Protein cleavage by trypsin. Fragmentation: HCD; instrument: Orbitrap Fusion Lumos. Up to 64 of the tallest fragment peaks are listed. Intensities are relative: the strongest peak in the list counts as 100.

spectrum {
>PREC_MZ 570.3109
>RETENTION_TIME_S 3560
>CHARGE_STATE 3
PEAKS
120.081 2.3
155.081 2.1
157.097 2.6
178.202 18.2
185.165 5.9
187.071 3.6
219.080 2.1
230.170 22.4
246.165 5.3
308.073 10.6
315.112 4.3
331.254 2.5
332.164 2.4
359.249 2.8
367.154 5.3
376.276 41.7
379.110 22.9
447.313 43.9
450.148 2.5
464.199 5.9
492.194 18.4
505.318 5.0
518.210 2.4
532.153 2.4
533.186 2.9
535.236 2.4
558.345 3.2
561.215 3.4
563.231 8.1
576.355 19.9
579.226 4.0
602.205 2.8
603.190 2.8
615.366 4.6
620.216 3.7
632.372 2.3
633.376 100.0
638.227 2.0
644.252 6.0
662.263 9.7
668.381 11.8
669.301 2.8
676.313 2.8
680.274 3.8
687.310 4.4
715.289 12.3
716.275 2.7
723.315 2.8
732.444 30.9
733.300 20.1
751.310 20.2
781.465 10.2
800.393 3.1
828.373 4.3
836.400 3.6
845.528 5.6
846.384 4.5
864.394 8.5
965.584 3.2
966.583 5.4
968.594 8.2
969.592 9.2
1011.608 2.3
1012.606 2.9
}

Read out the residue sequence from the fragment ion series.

The precursor sits at m/z 570.3109 with charge 3+, so the neutral mass is 1707.911 Da.

Reading the y ions from the C-terminus, with water plus a proton (19.018) as the start:
y1 376.276: +357.258 = K(+229.16)
y2 447.313: +71.037 = A
y3 576.355: +129.042 = E
y4 633.376: +57.021 = G
y5 732.444: +99.068 = V
y6 845.528: +113.084 = L/I
From the end of the y ladder to the whole peptide (MH+): 863.39 = residues not identified by this step

b series read N-terminus first; origin at a proton (1.007):
b2 308.073: +307.066 = possibly C(+57.02) + M(+15.99)
b3 379.110: +71.037 = A
b4 492.194: +113.084 = L/I
b5 579.226: +87.032 = S
b6 680.274: +101.048 = T
b7 751.310: +71.036 = A
b8 864.394: +113.084 = L/I

These singly charged ions give only part of the sequence: {307.066}ALSTALLVGEAK[+229.1629]. L stands for leucine or isoleucine, which have the same mass.

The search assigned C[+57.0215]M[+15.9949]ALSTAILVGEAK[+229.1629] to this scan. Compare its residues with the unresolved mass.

The gap of 307.066 is C[+57.0215]M[+15.9949], calculated 307.066.
Calculated mass 1707.910 Da; observed 1707.911 Da.

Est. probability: 99%
What each peak is: {"y(4)": 633.376, "y(2)": 447.313, "y(1)": 376.276, "y(5)": 732.444, "b(3)": 379.110, "tag ion": 230.170, "b(7)": 751.310, "b(7)-H2O": 733.300, "y(3)": 576.355, "b(4)": 492.194, "b(2)": 308.073, "b(6)-H2O": 662.263, "b(8)": 864.394, "a(4)": 464.199, "y(6)": 845.528, "y(4)-H2O": 615.366, "b(8)-H2O": 846.384, "b(7)-CH4SO": 687.310, "b(3)-CH4SO": 315.112, "b(5)": 579.226, "b(6)": 680.274, "GE internal": 187.071, "a(8)": 836.400, "b(5)-H2O": 561.215, "y(3)-H2O": 558.345, "b(8)-CH4SO": 800.393, "a(7)": 723.315, "y(1)-NH3": 359.249, "VG internal": 157.097, "M[+15.9949]AL internal": 332.164, "M[+15.9949]A internal": 219.080}